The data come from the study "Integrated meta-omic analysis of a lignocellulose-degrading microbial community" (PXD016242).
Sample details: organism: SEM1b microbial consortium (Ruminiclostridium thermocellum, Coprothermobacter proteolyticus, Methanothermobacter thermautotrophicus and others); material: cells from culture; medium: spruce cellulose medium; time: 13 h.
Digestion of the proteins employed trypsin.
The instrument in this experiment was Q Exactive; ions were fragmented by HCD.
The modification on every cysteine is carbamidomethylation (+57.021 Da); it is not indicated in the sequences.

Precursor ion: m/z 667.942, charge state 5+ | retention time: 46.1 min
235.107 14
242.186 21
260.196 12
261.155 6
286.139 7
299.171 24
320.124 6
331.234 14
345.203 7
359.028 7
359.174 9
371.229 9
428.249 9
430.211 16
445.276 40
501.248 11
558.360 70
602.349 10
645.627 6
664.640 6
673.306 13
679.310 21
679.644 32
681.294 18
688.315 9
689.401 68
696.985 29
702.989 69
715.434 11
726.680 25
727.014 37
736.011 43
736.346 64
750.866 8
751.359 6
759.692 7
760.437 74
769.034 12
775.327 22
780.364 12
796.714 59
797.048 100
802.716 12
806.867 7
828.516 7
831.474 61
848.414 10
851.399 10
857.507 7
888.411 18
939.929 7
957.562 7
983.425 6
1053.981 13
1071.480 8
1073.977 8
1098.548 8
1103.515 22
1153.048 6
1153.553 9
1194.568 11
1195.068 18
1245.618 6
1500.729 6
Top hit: LKEECDIPIFHDDQHGTAVVTVAAMINALK, probability 99%
Formula: C146H235N39O46S2
Share of listed intensity explained: 64%
Bond coverage: 20 of 29
Organism: Acetivibrio thermocellus
Measured neutral mass: 3334.674 Da
Interpreted peaks:
  242.19 b2+
  260.20 y2+
  299.17 int. INA
  331.23 y3+
  345.20 y6++
  359.17 int. MIN
  371.23 b3+
  428.25 y4-NH3+
  430.21 int. AMIN
  445.28 y4+
  558.36 y5+
  645.63 b16+++
  679.31 b17+++
  679.64 b17+++ M+1
  689.40 y6+
  702.99 b18+++
  736.01 b19+++
  736.35 b19+++ M+1
  760.44 y7+
  769.03 b20+++
  775.33 b6+
  802.72 b21+++
  806.87 b13++
  831.47 y8+
  888.41 b7+
  1053.98 b18++
  1098.55 b9+
  1103.52 b19++
  1153.05 b20++
  1153.55 b20++ M+1
  1194.57 b21-H2O++
  1195.07 b21-NH3++
  1245.62 b10+